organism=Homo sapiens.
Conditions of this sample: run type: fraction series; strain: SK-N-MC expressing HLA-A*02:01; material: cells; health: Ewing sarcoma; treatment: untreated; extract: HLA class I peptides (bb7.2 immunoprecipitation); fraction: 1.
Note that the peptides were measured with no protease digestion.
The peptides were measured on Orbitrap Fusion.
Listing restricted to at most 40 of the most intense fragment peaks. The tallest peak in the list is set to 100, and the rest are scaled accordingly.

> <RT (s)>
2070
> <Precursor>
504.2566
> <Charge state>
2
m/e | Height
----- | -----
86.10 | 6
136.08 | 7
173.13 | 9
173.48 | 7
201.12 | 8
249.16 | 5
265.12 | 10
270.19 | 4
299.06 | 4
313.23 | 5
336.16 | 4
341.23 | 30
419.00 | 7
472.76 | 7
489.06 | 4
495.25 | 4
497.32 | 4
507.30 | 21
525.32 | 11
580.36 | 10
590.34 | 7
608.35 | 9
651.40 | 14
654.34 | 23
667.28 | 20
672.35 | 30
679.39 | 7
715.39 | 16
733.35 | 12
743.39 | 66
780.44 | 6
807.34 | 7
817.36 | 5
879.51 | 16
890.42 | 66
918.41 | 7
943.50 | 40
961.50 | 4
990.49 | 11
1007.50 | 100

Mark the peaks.
y3 +CIT 336.16, y6 +PSM[Oxidation] 667.28, b2 +RI 270.19, b3 +A 341.23, b5 +PS 525.32, b6 +M[Oxidation] 672.35, b5-H2O 507.30, b6-CH4SO 608.35, b6-H2O 654.34, a3 313.23, a5 497.32, precursor-H2O++ 495.25, precursor 1007.50, immonium L/I 86.10

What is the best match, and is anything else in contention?
RIAPSM[Oxidation]CIT - 0.95

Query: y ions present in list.
y3 and y6.